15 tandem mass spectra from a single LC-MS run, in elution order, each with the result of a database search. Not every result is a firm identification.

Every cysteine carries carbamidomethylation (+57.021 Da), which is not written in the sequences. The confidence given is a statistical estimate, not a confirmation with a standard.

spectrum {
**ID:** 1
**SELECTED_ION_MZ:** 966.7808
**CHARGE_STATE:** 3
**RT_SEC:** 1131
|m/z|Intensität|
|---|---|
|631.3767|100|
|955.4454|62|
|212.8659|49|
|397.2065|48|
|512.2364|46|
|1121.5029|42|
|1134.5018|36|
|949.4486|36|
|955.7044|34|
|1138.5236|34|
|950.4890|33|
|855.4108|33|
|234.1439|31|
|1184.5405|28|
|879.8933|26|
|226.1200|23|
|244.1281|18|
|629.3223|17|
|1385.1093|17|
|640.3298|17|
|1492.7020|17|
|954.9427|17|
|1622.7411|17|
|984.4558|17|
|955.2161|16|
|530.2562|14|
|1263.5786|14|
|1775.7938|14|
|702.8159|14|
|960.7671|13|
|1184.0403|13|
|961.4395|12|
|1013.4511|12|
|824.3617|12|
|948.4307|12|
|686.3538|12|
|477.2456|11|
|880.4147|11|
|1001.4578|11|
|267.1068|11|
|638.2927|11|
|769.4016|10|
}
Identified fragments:
b2-18 226.1200
y2 234.1439
b2 244.1281
int(EH) 267.1068
y3 397.2065
y4 512.2364
b5 530.2562
b6 629.3223
b11^2 638.2927
y5 640.3298
b7 686.3538
b12^2 702.8159
y7 855.4108
y15^2 879.8933
y16^2 948.4307
y8 984.4558
b9 1001.4578
y9 1121.5029
y19^2 1134.5018
b10 1138.5236
y20^2 1184.0403
b21-17^2 1184.5405
y13 1492.7020
b16 1775.7938
Peptide: KDQSAVGWEHHETAAQHESQKDYSK with an M+2 precursor (very high)

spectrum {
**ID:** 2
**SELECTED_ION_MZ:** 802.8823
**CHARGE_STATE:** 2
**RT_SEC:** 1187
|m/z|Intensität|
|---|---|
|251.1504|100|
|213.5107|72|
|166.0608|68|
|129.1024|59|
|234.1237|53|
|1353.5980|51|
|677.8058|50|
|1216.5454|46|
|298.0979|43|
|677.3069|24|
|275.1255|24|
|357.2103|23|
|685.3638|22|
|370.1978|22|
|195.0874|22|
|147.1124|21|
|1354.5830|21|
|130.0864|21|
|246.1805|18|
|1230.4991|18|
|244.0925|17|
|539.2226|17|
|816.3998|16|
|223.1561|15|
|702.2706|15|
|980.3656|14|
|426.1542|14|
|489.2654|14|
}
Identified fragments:
y1-18 129.1024
y1-17 130.0864
y1 147.1124
int(HG) 195.0874
a2 223.1561
int(DQ) 244.0925
y2 246.1805
b2 251.1504
int(HH) 275.1255
y3-17 357.2103
b3-18 370.1978
y4 489.2654
y11^2 677.3069
y11^2 iso1 677.8058
y10 1216.5454
y11 1353.5980
Peptide: IHHGNTEYYDQVK with an M+1 precursor (very high)

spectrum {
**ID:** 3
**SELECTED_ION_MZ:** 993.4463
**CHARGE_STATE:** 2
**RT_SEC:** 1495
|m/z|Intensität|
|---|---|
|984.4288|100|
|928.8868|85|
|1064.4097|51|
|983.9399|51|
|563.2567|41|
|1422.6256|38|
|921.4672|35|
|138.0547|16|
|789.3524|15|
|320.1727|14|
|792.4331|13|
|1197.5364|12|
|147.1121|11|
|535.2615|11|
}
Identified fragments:
y1 147.1121
b2 320.1727
a4 535.2615
b4 563.2567
b6 789.3524
y6 792.4331
y7 921.4672
precursor-18^2 983.9399
precursor-17^2 984.4288
b8 1064.4097
y11 1422.6256
Peptide: YRNEPECDENREFVK with an M+1 precursor (high)

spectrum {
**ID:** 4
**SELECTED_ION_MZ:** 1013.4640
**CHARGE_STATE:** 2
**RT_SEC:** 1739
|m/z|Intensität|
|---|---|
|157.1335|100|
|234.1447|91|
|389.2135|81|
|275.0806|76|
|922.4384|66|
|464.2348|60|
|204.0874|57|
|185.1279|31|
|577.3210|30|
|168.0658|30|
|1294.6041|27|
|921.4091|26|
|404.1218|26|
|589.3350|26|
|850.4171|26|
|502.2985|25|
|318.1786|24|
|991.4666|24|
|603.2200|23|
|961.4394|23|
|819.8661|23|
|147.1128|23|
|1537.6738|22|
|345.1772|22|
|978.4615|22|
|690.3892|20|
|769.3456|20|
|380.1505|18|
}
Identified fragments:
y1 147.1128
a2 157.1335
b2 185.1279
y2 234.1447
y3-18 345.1772
y4 464.2348
y5 577.3210
y13^2 769.3456
y14^2 819.8661
y8 922.4384
y11 1294.6041
y13 1537.6738
Peptide: AISDTNEDEKTEDITESK with an M+1 precursor (very high)

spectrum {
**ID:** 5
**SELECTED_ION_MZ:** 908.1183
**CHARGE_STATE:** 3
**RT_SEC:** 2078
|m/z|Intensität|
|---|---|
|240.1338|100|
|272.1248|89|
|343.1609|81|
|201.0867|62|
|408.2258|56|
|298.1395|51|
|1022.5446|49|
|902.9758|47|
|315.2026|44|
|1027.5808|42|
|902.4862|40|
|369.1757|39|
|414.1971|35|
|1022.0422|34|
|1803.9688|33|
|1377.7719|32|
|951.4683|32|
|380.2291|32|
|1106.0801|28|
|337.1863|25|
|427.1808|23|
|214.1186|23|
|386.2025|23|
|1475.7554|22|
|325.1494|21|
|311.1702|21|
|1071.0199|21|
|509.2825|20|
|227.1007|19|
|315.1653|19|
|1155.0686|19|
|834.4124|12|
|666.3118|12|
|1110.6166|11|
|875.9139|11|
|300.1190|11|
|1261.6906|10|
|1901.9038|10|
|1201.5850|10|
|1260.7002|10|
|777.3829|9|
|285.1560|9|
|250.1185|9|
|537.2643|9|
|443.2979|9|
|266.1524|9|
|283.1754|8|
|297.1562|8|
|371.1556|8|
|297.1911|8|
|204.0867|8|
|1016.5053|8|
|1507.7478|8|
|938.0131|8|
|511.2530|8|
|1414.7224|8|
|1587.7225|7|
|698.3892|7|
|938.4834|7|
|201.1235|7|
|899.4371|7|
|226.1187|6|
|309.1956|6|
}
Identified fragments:
b2 201.0867
y2-17 201.1235
int(AAA) 214.1186
int(EP) 227.1007
int(AAP) 240.1338
b3 272.1248
y3-18 297.1911
int(PAE) 298.1395
int(AAAP) 311.1702
a4 315.1653
y3 315.2026
b4-18 325.1494
int(APAP) 337.1863
b4 343.1609
int(APAE) 369.1757
a5 386.2025
int(PAPAA) 408.2258
b5 414.1971
int(PAEE) 427.1808
y4 443.2979
b6 511.2530
int(PAAPAE) 537.2643
y17-98^2 902.4862
y18-98^2 938.0131
y17^2 951.4683
y20-98^2 1022.0422
y20-98^2 iso1 1022.5446
y9 1027.5808
y20^2 1071.0199
y22-98^2 1106.0801
y10-98 1110.6166
y22^2 1155.0686
y13-98 1377.7719
y13 1475.7554
y17-98 1803.9688
y17 1901.9038
Peptide: AEAAAPAPAAPAEEPVAT(ph)PTKEEKPAK (very high)

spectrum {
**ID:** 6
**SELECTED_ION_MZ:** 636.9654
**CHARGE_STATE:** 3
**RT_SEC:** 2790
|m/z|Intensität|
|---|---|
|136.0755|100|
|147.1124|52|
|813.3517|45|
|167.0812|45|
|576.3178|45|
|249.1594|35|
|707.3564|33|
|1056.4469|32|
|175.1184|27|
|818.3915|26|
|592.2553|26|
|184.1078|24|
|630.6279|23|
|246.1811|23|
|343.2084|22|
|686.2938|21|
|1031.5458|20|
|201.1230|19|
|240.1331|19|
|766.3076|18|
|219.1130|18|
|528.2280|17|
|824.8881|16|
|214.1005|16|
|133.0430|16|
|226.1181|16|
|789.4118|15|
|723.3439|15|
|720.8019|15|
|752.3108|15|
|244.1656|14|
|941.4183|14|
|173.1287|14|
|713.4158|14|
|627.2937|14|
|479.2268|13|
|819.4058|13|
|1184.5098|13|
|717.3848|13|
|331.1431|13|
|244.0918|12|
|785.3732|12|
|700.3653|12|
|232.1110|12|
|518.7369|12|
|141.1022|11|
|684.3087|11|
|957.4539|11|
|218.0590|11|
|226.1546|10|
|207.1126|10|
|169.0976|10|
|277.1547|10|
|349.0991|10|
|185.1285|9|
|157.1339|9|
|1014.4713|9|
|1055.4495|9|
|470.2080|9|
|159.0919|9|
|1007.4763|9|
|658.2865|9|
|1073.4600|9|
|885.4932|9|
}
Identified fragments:
C(cam) immonium 133.0430
y1 147.1124
int(GC) 218.0590
a2 232.1110
int(DQ) 244.0918
y2 246.1811
int(GCL) 331.1431
int(MGC) 349.0991
b4-18 470.2080
b10-18^2 528.2280
y5 576.3178
b11-18^2 592.2553
b5-17 627.2937
precursor-18^3 630.6279
b6-17 684.3087
b13-18^2 686.2938
y6 707.3564
b14-18^2 766.3076
b7-17 813.3517
y7-17 818.3915
y15^2 824.8881
b9-17 941.4183
y9 1007.4763
b10-18 1055.4495
b10-17 1056.4469
b10 1073.4600
b11-17 1184.5098
Peptide: QMLDRGEAGDQMGCLVK with an M+1 precursor (high)

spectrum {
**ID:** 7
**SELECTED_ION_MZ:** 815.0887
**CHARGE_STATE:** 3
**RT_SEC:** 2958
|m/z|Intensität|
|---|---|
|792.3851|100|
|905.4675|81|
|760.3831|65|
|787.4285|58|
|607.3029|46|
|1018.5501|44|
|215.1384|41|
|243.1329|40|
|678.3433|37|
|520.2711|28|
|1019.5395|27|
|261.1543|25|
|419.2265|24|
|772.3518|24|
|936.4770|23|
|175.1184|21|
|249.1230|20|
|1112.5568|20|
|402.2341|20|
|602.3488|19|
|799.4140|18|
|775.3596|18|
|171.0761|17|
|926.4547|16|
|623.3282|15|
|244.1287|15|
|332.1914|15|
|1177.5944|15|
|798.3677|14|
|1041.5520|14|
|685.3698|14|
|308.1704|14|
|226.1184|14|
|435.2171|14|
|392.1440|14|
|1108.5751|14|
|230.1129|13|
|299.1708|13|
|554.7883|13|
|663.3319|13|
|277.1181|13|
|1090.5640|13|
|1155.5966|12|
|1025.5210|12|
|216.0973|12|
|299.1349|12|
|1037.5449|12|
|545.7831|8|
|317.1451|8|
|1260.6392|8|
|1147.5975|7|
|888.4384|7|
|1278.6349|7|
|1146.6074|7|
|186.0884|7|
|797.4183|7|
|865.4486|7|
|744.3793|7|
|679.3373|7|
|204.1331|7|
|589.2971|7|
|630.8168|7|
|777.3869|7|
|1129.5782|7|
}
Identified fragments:
y1 175.1184
b3 308.1704
y5 685.3698
y6 799.4140
y9 1041.5520
y10 1155.5966
Peptide: IGHAVFETPTAYNGGKNPQWVR with an M+1 precursor (moderate)

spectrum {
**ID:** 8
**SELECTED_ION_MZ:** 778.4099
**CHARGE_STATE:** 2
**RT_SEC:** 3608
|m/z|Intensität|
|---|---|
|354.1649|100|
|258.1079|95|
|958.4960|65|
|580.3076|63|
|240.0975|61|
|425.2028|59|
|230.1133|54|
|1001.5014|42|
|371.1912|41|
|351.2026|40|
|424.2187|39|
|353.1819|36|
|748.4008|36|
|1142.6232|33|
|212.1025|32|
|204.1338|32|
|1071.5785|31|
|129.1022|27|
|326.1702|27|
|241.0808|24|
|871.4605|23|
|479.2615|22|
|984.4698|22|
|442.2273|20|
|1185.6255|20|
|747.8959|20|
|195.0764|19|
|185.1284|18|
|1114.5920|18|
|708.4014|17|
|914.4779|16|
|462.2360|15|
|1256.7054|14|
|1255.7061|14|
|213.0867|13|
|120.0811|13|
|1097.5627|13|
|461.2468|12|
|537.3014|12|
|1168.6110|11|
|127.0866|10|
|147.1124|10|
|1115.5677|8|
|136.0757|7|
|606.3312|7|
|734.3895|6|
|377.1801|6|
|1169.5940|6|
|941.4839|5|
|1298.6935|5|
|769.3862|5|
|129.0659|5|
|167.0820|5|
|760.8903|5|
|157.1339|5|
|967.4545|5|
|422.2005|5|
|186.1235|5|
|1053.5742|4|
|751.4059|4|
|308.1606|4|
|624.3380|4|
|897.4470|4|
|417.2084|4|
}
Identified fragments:
F immonium 120.0811
y1-18 129.1022
Y immonium 136.0757
y1 147.1124
int(IA-28) 157.1339
int(IA) 185.1284
y2-18 186.1235
y2 204.1338
a2 230.1133
b2-18 240.0975
b2-17 241.0808
b2 258.1079
y3 351.2026
b3-18 353.1819
b3-17 354.1649
b3 371.1912
int(TQF) 377.1801
int(SYK(carb)) 422.2005
b4-18 424.2187
b4-17 425.2028
b4 442.2273
y4-18 461.2468
y4-17 462.2360
y4 479.2615
b5-18 537.3014
y5 580.3076
b6-18 624.3380
y6-17 734.3895
y6 751.4059
y7-17 897.4470
y7 914.4779
b8-18 958.4960
y8-17 984.4698
y8 1001.5014
y9-17 1097.5627
y9 1114.5920
y10-17 1168.6110
y10 1185.6255
y11 1298.6935
Peptide: QEIALSYK(carb)TQFGK (high)

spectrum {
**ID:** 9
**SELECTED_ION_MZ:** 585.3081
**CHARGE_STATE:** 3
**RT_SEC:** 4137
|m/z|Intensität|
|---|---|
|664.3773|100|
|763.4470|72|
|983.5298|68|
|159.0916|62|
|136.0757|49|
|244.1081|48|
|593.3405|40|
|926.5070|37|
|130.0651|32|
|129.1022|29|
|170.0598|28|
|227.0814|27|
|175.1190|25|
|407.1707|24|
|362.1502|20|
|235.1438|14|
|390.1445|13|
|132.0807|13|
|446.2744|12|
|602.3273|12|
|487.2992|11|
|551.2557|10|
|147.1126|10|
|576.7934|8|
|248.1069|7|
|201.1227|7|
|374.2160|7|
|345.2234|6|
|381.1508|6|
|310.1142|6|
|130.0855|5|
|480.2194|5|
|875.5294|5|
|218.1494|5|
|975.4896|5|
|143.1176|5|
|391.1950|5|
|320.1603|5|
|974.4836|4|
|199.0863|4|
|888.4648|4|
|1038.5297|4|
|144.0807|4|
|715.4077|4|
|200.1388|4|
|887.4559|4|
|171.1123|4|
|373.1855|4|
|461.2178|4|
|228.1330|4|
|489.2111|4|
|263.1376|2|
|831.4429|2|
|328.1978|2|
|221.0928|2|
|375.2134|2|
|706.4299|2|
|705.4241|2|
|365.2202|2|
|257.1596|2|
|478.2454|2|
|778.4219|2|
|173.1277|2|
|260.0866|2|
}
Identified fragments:
y1 175.1190
b3 310.1142
y3 374.2160
b4 381.1508
b5 480.2194
y4 487.2992
b6 551.2557
y5 602.3273
y6 715.4077
y8 887.4559
y8 iso1 888.4648
y9 974.4836
y9 iso1 975.4896
Peptide: DGHAVALLSGDLDIAQR with an M+3 precursor (high)

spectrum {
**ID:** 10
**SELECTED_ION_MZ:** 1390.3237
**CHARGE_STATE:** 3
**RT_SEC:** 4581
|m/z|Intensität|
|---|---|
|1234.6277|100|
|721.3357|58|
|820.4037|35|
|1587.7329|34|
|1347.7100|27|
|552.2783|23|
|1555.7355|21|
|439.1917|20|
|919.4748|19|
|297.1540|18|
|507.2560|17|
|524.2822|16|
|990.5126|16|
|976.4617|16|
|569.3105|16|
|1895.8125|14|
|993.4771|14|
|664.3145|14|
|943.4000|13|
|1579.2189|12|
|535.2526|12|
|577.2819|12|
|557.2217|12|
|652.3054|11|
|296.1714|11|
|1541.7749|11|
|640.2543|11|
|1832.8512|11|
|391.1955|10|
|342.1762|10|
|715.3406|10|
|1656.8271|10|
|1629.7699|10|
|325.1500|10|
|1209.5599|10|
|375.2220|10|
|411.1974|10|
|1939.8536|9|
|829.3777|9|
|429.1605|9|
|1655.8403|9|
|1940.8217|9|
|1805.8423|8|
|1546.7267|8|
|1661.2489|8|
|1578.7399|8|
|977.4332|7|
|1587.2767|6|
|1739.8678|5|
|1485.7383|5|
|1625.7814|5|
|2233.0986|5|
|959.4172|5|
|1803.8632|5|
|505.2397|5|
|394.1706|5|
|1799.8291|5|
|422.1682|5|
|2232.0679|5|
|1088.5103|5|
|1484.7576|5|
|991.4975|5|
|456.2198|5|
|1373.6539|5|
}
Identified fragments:
b4-17 325.1500
b4 342.1762
y3 375.2220
int(NIY) 391.1955
int(PTDD) 429.1605
b5-17 439.1917
b5 456.2198
int(NIYN) 505.2397
b6-17 552.2783
int(PTDDQ) 557.2217
b6 569.3105
y5 577.2819
y6 664.3145
b7-17 715.3406
y7 721.3357
y8 820.4037
b8-17 829.3777
y9 919.4748
b9-17 976.4617
y10 990.5126
b9 993.4771
y23^2 1209.5599
y12 1234.6277
y13 1347.7100
y26^2 1373.6539
y14 1484.7576
y15 1541.7749
y30-64^2 1555.7355
y30-18^2 1578.7399
y30-17^2 1579.2189
y30^2 1587.7329
y16 1656.8271
y31^2 1661.2489
y17-64 1739.8678
y33^2 1799.8291
y17 1803.8632
y21 2232.0679
Peptide: ANGVNIYNFPTDDQTVADTNNVM(ox)N(deam)GHLPFAVVGSSDEVK with an M+2 precursor (moderate)

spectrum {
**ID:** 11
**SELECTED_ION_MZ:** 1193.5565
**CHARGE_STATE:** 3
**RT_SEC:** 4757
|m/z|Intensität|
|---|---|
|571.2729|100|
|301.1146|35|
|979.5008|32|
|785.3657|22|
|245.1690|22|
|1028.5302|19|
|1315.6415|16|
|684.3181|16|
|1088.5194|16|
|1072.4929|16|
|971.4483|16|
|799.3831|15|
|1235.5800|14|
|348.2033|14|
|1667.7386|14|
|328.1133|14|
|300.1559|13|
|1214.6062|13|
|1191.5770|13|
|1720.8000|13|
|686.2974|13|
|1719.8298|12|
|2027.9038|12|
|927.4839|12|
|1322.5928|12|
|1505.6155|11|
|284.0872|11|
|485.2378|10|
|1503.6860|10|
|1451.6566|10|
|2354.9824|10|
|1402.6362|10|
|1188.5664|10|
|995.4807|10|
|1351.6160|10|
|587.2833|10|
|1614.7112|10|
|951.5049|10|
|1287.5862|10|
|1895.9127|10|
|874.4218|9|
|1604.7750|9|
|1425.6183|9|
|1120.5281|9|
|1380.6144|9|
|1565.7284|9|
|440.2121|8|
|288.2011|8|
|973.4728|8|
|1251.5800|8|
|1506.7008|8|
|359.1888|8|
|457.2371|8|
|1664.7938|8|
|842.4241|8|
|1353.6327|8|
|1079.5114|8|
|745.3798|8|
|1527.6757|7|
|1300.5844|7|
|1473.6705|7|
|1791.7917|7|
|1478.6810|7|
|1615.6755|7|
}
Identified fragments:
b3-17 284.0872
int(DLA) 300.1559
b3 301.1146
int(DPD) 328.1133
int(PLH) 348.2033
y3 359.1888
a5 457.2371
b5 485.2378
y5 571.2729
b11-18^2 587.2833
y6 686.2974
y7 799.3831
b8 842.4241
y8 927.4839
a9 951.5049
b9 979.5008
y9 1028.5302
b11 1191.5770
y10 1214.6062
y11 1315.6415
y24^2 1473.6705
b13 1506.7008
y13 1565.7284
b28^2 1667.7386
b15 1720.8000
Peptide: GQDLAFPLHPDWQ(deam)VDYESYTWTKLDPDDPK with an M+1 precursor (high)

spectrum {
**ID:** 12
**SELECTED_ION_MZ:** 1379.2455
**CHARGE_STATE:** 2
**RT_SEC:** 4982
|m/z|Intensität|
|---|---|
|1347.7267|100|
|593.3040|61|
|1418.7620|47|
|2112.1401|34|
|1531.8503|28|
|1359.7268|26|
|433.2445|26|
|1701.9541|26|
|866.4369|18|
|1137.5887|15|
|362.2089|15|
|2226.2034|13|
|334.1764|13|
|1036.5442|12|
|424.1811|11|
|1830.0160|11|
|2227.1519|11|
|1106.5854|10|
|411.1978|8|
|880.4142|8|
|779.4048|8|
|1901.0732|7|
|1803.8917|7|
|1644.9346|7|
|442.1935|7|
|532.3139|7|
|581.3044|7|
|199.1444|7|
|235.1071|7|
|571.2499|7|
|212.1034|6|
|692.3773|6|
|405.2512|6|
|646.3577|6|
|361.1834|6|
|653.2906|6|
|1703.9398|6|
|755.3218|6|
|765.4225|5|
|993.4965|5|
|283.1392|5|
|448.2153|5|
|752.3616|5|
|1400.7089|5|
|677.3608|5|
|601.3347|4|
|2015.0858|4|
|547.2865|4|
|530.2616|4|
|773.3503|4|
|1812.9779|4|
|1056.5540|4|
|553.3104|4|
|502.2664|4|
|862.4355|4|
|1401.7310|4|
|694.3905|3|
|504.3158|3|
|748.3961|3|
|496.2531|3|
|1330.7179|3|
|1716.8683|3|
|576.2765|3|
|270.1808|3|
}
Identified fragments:
b2 199.1444
int(NP) 212.1034
int(YA) 235.1071
int(PNA) 283.1392
int(VYA) 334.1764
b3 362.2089
a4 405.2512
int(PNAQ) 411.1978
b4 433.2445
y4 496.2531
a5 504.3158
b5 532.3139
y5-17 576.2765
int(PNAQGL) 581.3044
y5 593.3040
b6 646.3577
y6 692.3773
y7 779.4048
y8 866.4369
y10 1036.5442
b10 1056.5540
y11 1137.5887
y13 1347.7267
y14-17 1401.7310
y14 1418.7620
y15 1531.8503
y16 1644.9346
y17 1701.9541
b17-18 1703.9398
y18-17 1812.9779
y18 1830.0160
y20 2015.0858
y21 2112.1401
y22 2226.2034
Peptide: VVYAVNPNAQGLLAPITGISSVPSFSR (moderate)

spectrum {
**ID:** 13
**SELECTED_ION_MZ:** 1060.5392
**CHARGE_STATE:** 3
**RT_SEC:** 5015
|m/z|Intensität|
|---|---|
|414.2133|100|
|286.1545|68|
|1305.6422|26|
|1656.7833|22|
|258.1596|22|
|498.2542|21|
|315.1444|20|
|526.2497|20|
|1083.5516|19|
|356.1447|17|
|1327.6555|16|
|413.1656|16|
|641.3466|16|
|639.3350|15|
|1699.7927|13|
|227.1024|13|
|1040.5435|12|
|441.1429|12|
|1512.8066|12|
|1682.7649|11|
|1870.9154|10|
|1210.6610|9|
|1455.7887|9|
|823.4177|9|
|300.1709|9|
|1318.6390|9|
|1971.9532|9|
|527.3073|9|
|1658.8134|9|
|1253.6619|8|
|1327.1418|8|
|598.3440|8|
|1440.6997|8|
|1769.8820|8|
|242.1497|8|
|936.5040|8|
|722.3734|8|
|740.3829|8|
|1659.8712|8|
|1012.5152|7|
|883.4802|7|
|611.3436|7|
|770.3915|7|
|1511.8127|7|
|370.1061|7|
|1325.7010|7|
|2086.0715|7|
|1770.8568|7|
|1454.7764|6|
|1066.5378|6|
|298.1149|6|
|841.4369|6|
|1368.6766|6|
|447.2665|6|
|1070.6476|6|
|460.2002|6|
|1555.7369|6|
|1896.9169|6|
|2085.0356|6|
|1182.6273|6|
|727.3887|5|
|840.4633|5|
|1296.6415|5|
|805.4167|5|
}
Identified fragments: nothing assigned
Peptide: no confident match

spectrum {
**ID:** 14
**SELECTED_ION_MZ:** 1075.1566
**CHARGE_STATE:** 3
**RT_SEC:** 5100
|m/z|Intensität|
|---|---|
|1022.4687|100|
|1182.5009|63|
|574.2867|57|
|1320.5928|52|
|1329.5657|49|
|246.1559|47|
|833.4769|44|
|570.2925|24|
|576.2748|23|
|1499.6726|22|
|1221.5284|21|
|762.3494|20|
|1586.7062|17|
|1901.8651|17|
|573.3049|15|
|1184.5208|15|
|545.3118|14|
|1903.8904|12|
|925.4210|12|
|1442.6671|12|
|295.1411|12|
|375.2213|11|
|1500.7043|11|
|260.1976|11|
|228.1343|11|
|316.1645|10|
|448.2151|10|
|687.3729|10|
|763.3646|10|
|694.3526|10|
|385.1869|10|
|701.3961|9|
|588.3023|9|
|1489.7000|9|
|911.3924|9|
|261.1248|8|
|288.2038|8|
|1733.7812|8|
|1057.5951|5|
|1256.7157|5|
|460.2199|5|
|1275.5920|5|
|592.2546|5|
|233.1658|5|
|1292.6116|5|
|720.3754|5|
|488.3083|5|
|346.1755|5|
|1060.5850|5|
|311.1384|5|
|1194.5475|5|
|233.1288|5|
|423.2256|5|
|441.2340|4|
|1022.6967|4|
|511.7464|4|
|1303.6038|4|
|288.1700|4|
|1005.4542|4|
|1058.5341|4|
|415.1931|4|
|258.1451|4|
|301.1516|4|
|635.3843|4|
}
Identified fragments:
int(PY-28) 233.1288
y2 246.1559
int(SGL) 258.1451
int(PY) 261.1248
int(YF) 311.1384
int(PAF) 316.1645
y4 448.2151
int(PAFSG) 460.2199
int(PAFSGL) 573.3049
y5 576.2748
y6 762.3494
b8 911.3924
y7 925.4210
y8 1022.4687
y9 1182.5009
b10 1221.5284
b11 1320.5928
y10 1329.5657
y12 1499.6726
y13 1586.7062
y14 1733.7812
y16 1901.8651
Peptide: KVDSTYGCYFVPAFSGLFCPYWQSDAR with an M+2 precursor (very high)

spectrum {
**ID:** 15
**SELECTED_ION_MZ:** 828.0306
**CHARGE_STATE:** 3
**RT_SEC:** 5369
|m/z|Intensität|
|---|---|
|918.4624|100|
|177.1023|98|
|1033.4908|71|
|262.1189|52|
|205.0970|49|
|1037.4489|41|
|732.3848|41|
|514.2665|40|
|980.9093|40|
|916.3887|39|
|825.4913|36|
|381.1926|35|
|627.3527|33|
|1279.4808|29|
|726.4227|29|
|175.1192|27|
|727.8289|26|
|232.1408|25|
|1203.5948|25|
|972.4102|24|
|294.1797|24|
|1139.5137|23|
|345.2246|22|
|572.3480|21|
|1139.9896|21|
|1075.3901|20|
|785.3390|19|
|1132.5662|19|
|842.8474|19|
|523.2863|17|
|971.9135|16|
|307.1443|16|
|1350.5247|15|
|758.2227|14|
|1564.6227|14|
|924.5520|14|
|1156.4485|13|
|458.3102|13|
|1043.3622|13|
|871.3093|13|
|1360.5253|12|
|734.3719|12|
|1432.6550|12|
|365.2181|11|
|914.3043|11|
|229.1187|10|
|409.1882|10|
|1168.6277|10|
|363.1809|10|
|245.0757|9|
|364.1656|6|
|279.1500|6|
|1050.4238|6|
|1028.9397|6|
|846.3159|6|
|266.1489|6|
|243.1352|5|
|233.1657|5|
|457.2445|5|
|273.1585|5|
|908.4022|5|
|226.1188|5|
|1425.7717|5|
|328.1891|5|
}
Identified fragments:
y1 175.1192
a2 177.1023
b2 205.0970
y2 232.1408
int(IE) 243.1352
b3 262.1189
y3 345.2246
a4 381.1926
b4 409.1882
y4 458.3102
y5 572.3480
y6 732.3848
y13^2 785.3390
y14^2 842.8474
y15^2 916.3887
y7 918.4624
y16-18^2 971.9135
y16-18^2 iso1 972.4102
y16^2 980.9093
y17-17^2 1028.9397
y8 1033.4908
y17^2 1037.4489
b9 1050.4238
y9 1132.5662
y10 1203.5948
b11 1279.4808
b12 1350.5247
y12 1432.6550
b14 1564.6227
Peptide: GFGFIEFDDNDAVDWCNLIGR plus a sodium ion in place of a proton (+21.982 Da), site not determined (high)

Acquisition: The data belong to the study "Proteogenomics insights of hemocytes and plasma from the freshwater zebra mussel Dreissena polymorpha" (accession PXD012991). Sample species: Dreissena polymorpha. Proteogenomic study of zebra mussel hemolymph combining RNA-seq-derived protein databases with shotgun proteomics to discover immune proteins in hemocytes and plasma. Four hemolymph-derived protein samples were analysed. The proteins underwent trypsin digestion. The instrument was Q Exactive.